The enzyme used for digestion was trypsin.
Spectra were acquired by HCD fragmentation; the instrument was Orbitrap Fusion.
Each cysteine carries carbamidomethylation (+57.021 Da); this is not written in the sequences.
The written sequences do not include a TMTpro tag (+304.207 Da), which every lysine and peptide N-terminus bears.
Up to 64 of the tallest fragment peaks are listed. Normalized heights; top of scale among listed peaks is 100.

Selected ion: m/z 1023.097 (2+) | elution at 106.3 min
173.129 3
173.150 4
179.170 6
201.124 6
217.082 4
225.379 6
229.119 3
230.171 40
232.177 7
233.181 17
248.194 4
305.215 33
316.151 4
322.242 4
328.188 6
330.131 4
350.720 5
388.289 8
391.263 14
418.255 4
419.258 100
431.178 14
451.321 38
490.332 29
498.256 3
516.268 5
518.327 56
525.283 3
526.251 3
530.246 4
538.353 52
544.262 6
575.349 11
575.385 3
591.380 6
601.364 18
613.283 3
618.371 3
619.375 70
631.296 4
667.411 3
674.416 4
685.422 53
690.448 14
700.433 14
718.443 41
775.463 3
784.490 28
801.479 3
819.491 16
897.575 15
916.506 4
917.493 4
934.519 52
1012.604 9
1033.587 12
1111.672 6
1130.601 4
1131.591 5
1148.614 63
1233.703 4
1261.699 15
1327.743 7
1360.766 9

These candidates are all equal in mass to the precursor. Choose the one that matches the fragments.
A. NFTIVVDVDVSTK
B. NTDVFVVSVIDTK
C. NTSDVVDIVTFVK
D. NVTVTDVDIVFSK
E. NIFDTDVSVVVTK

D
Per candidate, the matched b and y ions number 2 for A, 2 for B, 4 for C, 18 for D and 2 for E.

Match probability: 0.99
Peak annotations: 173.129 [internal-VT-CO], 201.124 [internal-VT], 217.082 [internal-TD], 229.119 [internal-DI], 305.215 [intact tag], 316.151 [internal-VTD], 328.188 [internal-VDI], 330.131 [internal-DVD], 391.263 [a1], 419.258 [b1], 431.178 [internal-TDVD], 451.321 [y1], 490.332 [a2], 518.327 [b2], 538.353 [y2], 591.380 [a3], 601.364 [b3-H2O], 619.375 [b3], 667.411 [y3-H2O], 685.422 [y3], 690.448 [a4], 700.433 [b4-H2O], 718.443 [b4], 784.490 [y4], 801.479 [b5-H2O], 819.491 [b5], 897.575 [y5], 916.506 [b6-H2O], 917.493 [b6-NH3], 934.519 [b6], 1012.604 [y6], 1033.587 [b7], 1111.672 [y7], 1130.601 [b8-H2O], 1131.591 [b8-NH3], 1148.614 [b8], 1233.703 [a9], 1261.699 [b9], 1327.743 [y9], 1360.766 [b10]